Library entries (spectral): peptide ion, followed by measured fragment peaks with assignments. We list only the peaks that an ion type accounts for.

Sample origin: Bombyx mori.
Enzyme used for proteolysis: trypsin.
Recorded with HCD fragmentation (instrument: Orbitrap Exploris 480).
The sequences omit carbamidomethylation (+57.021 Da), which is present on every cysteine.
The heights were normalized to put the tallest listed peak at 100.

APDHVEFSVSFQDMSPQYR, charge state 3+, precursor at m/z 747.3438
175.12 45 y1+
207.11 44 internal FS-CO
226.12 13 internal PQ
235.11 18 internal FS
244.09 21 internal QD
276.14 16 internal FQ
282.15 15 y4++
391.16 13 internal FQD
492.26 13 a5+
503.73 13 y8-H2O++
520.26 24 b5+
546.27 15 y4-NH3+
563.30 78 y4+
649.30 25 b6+
650.33 79 y5+
781.37 71 y6+
796.37 27 b7+
865.39 33 b8-H2O+
883.40 32 b8+
896.40 100 y7+
964.46 23 b9-H2O+
982.47 25 b9+
1007.44 29 y8-NH3+
1024.46 63 y8+
1051.49 37 b10-H2O+
1069.51 24 b10+
1171.53 16 y9+
1258.56 15 y10+
Chance of being right: 0.99